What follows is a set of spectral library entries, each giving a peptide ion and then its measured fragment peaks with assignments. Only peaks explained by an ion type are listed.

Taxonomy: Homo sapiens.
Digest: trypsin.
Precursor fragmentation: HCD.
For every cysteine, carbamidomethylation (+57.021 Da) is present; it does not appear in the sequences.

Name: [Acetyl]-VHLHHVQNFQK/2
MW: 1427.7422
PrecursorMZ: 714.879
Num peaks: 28
110.071 227 imm(H)
114.091 187 a_1+
129.102 243 y_1-H2O+
147.113 152 y_1+
237.135 132 HV internal
251.152 259 a_2+
257.163 160 y_2-H2O+
258.145 249 y_2-NH3+
261.135 431 b_2-H2O+
275.173 163 y_2+
279.146 601 b_2+
374.222 191 b_3-H2O+
495.264 146 b_8-H2O++
504.263 229 b_8++
519.272 141 y_8++
536.287 138 y_4+
568.798 151 b_9-H2O++
577.805 174 b_9++
641.837 172 b_10++
644.341 296 y_10++
664.353 200 y_5+
705.875 999 precursor-H2O++
763.407 236 y_6+
765.428 168 b_6+
900.467 407 y_7+
1037.529 717 y_8+
1150.607 544 y_9+
1154.589 254 b_9+
How sure: 99%

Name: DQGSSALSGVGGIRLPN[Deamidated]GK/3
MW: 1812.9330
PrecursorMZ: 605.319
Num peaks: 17
101.071 176 imm(Q)
129.102 999 y_1-H2O+
130.086 252 y_1-NH3+
147.112 343 y_1+
204.134 521 y_2+
226.082 161 b_2-H2O+
227.066 312 b_2-NH3+
244.092 473 b_2+
301.114 127 b_3+
398.203 115 y_4-H2O+
416.214 193 y_4+
578.328 232 y_12++
634.869 124 y_13++
855.508 137 y_8+
912.524 521 y_9+
1068.614 195 y_11+
1155.648 325 y_12+
How sure: 99%

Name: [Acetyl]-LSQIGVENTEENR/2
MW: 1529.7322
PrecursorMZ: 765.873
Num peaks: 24
102.055 60 imm(E)
128.107 280 a_1+
156.102 477 b_1+
175.119 129 y_1+
198.087 91 SQ-H2O internal
216.098 697 SQ internal
225.123 160 b_2-H2O+
242.149 162 QI internal
243.133 138 b_2+
259.092 96 EE internal
289.162 141 y_2+
353.181 283 b_3-H2O+
371.192 242 b_3+
418.206 61 y_3+
484.278 104 b_4+
541.298 79 b_5+
547.247 60 y_4+
762.339 181 y_6+
873.364 60 y_7-H2O+
891.380 333 y_7+
990.445 126 y_8+
1030.438 109 y_9-NH3+
1047.469 999 y_9+
1160.552 190 y_10+
How sure: 99%